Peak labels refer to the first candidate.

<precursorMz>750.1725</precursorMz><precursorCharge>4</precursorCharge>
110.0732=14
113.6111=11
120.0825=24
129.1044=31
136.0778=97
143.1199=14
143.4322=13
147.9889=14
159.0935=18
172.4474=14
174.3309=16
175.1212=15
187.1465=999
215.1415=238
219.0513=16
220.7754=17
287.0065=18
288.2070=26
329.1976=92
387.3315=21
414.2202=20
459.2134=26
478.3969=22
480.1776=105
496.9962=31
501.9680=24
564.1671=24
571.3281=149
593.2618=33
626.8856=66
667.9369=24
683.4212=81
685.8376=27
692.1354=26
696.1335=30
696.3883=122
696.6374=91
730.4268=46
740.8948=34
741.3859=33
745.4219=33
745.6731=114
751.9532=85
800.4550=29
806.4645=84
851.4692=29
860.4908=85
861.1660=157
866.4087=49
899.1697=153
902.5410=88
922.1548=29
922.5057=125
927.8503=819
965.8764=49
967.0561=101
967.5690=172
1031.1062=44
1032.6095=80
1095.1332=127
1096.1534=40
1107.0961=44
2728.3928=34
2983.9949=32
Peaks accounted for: {"y1": 175.1212, "y19(2+)": 1096.1534, "y22(3+)": 861.1660, "b2": 215.1415, "b24(3+)": 899.1697, "a2": 187.1465, "precursor-H2O(4+)": 745.6731, "immonium H": 110.0732, "immonium Y": 136.0778}
Leading candidate: TLSDYNIQ(+0.98)KESTLHLVLRLRGGAKKR
Conf.: speculative, 35%
Other contenders: TLSDYN(+0.98)IQKESTLHLVLRLRGGAKKR [speculative, 15%]; TLSDYNIQKESTLHLVLRLRGGAKKR via the M+1 peak [speculative, 10%]; something unlisted [tentative, 40%]

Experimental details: The sample is from Homo sapiens. Protease for the digest: trypsin. These are HCD spectra.